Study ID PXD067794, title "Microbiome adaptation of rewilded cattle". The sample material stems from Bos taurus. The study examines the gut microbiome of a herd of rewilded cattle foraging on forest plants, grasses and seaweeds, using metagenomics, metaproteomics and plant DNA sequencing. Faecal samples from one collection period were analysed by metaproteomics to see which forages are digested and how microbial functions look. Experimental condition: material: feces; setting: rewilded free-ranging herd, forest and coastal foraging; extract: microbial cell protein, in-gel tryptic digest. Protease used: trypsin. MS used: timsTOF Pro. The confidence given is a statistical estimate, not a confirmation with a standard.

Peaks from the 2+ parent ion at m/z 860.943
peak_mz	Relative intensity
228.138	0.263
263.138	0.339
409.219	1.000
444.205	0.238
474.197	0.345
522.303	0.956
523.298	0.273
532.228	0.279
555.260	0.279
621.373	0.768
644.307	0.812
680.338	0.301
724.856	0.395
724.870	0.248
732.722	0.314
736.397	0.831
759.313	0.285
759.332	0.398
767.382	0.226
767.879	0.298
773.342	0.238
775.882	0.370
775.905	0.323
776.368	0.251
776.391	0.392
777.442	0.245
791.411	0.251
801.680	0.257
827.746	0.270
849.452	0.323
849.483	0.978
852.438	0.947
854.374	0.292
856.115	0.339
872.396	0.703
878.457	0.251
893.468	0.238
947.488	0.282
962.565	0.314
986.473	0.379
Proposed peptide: GLGTDEDAIIN[Deamidated]VLAYR
Confidence: 0.99
Theoretical neutral mass: 1719.8679 Da
Intensity explained: 50%
Bonds covered: 8 of 15
Residues the ladder does not order: G1-L2, G3-D5, E6-A8, A14-R16
Matched peaks:
409.219: y3
444.205: b5
522.303: y4
621.373: y5
736.397: y6
759.313: b8
767.382: y14-NH3++
767.879: y14-NH3++ isotope
775.882: y14++
776.391: y14++ isotope
849.483: y7
852.438: prec-NH3++
872.396: b9
962.565: y8